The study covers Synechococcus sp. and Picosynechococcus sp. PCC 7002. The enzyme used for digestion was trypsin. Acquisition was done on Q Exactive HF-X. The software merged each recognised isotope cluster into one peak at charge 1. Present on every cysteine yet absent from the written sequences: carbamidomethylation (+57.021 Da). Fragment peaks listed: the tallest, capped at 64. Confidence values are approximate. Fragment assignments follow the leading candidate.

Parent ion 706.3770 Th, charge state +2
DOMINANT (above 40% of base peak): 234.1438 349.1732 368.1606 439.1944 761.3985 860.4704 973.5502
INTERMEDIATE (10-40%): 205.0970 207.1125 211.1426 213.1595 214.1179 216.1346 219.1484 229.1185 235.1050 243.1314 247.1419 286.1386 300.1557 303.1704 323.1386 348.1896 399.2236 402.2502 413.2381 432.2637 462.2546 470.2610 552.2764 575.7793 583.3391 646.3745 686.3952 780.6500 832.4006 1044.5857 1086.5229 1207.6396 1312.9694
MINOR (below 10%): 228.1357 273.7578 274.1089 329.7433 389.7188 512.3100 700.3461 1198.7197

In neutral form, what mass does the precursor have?
That works out to 1410.739 Da: (m/z − 1.00728) × 2.

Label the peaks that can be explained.
234.1438 (y2); 349.1732 (y3); 462.2546 (y4); 646.3745 (y6); 761.3985 (y7); 860.4704 (y8); 973.5502 (y9); 1044.5857 (y10); 1207.6396 (y11); 205.0970 (b2); 368.1606 (b3); 439.1944 (b4); 552.2764 (b5); 216.1346 (y2-H2O); 207.1125 (int(YA-CO)); 213.1595 (int(LV)); 229.1185 (int(ID)); 235.1050 (int(YA)); 286.1386 (int(VDA)); 300.1557 (int(DAI)); 348.1896 (int(YAL)); 399.2236 (int(ALVD)); 413.2381 (int(DAII))

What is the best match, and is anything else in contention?
GFYALVDAIIDSK
Conf.: firm
Could also be: none

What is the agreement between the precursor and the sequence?
Using the theoretical m/z of 706.3770, one obtains an error of 0.0 ppm.

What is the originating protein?
Phycobiliprotein ApcE (apcE, O68973, Picosynechococcus sp.), residues 622 to 634.